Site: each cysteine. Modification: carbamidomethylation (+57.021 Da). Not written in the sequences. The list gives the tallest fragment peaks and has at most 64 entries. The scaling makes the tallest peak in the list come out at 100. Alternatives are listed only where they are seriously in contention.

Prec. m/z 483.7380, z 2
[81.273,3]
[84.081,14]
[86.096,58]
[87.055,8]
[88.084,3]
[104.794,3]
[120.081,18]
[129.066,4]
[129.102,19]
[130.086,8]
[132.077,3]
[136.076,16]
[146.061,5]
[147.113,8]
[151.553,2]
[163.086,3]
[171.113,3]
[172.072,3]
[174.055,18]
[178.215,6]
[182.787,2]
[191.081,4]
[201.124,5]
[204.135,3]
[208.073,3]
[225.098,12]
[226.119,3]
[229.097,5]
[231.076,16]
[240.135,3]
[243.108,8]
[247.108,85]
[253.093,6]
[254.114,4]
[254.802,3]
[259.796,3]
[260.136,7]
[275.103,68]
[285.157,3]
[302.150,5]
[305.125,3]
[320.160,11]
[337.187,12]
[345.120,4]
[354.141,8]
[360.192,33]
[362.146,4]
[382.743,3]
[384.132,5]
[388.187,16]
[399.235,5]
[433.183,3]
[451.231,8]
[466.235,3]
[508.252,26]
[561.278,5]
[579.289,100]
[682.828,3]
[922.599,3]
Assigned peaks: nothing assigned
Sequence: no peptide assigned

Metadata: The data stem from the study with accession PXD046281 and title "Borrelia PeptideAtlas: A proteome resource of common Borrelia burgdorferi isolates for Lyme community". The material is from Borreliella burgdorferi. Experimental condition: run type: fraction series; strain: B31-5A4; extract: total proteome, high pH reversed-phase fractionation; fraction: fraction 10.